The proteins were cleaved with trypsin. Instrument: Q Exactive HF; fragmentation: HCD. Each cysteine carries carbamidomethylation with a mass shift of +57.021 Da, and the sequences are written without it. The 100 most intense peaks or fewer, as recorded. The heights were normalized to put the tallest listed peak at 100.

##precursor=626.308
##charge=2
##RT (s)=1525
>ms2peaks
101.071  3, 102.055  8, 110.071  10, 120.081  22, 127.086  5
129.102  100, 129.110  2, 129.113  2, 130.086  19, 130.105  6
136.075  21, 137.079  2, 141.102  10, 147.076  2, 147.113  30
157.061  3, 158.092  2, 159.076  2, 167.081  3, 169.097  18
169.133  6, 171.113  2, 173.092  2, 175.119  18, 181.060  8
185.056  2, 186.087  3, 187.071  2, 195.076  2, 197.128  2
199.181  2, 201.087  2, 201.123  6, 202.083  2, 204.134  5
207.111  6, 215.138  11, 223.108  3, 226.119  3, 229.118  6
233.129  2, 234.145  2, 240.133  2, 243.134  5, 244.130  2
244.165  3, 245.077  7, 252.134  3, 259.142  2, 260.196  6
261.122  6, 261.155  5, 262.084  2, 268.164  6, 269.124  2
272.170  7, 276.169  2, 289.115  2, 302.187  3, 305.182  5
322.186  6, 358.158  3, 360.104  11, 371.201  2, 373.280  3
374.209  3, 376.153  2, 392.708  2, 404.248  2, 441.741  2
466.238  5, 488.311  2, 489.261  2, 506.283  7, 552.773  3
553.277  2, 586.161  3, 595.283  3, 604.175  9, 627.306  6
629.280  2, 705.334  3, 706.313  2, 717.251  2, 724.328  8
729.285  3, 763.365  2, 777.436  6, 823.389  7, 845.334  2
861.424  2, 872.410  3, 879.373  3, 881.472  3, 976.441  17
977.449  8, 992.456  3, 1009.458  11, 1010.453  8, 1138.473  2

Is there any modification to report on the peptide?
None to report.

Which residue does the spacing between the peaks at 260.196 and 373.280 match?
Spacing 113.084 -> leucine or isoleucine (L/I), residue mass 113.084.

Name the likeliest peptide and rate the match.
FKDEDEDLIK
Reliability: 99%
Could also be: none close

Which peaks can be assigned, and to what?
- 102.055: imm(E)
- 120.081: imm(F)
- 129.102: y1-H2O
- 130.086: y1-NH3
- 147.113: y1
- 259.142: b2-NH3
- 260.196: y2
- 276.169: b2
- 373.280: y3
- 488.311: y4
- 552.773: y9 2+
- 553.277: y9 2+ 13C
- 861.424: y7
- 976.441: y8
- 977.449: y8 13C

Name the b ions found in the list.
b2.

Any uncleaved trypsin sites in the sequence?
1, namely after K2.

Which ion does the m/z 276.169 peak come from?
m/z 276.169 = b2; the first 2 residues (FK), charge 1+.